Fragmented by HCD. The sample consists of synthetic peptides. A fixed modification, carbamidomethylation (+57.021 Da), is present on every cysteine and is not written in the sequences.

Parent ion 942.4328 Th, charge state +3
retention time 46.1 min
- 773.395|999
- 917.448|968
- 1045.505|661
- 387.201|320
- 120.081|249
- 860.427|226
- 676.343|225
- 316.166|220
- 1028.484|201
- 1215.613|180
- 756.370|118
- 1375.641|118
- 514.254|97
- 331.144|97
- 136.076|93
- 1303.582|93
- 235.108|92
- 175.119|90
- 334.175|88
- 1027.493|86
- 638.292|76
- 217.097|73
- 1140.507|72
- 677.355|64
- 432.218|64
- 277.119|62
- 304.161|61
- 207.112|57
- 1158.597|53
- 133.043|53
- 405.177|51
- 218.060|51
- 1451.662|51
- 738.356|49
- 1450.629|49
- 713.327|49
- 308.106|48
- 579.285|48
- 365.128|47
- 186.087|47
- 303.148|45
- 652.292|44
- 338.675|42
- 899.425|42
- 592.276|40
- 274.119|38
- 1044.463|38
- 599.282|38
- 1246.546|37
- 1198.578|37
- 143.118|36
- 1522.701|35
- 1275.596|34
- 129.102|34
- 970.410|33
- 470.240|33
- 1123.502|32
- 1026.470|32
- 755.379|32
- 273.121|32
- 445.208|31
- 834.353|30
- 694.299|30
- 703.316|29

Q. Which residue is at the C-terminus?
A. R, that is, arginine.

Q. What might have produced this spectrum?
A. FSVFEQCKNYFCGIQGSPPFQER
Conf.: almost certain

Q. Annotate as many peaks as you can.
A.
| m/z | ion |
|---|---|
| 773.395 | y6 |
| 917.448 | y8 |
| 1045.505 | y9 |
| 387.201 | y6²⁺ |
| 120.081 | Imm-F |
| 860.427 | y7 |
| 676.343 | y5 |
| 316.166 | b3-H2O |
| 1028.484 | y9-NH3 |
| 1215.613 | y11 |
| 756.370 | y6-NH3 |
| 1375.641 | y12 |
| 514.254 | y9-H2O²⁺ |
| 331.144 | internal CGI |
| 136.076 | Imm-Y |
| 1303.582 | b10 |
| 235.108 | b2 |
| 175.119 | y1 |
| 334.175 | b3 |
| 1027.493 | y9-H2O |
| 217.097 | b2-H2O |
| 1140.507 | b9 |
| 432.218 | y3 |
| 277.119 | internal FE |
| 304.161 | y2 |
| 207.112 | a2 |
| 1158.597 | y10 |
| 133.043 | Imm-C(cam) |
| 405.177 | internal FEQ |
| 218.060 | internal CG |
| 738.356 | b6 |
| 1450.629 | b11 |
| 308.106 | internal FC |
| 579.285 | y4 |
| 365.128 | internal FCG |
| 186.087 | internal QG |
| 652.292 | b10²⁺ |
| 338.675 | y5²⁺ |
| 899.425 | y8-H2O |
| 592.276 | b5-H2O |
| 1044.463 | y17²⁺ |
| 599.282 | internal PPFQE |
| 1246.546 | y20²⁺ |
| 1198.578 | y11-NH3 |
| 1522.701 | y13 |
| 470.240 | internal PPFQ |
| 1123.502 | b9-NH3 |
| 1026.470 | b8 |
| 755.379 | y6-H2O |
| 273.121 | internal QGS |
| 834.353 | b13²⁺ |

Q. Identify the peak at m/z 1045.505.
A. m/z: 1045.505 | Ion: y9 | Description: the last 9 residues (QGSPPFQER), charge 1+

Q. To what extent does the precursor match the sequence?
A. +1.0 ppm, based on a calculated m/z of 942.4319.

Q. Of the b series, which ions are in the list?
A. b2, b3, b6, b8, b9, b10, b11 and b13.

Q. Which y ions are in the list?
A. y1, y2, y3, y4, y5, y6, y7, y8, y9, y10, y11, y12, y13, y17 and y20.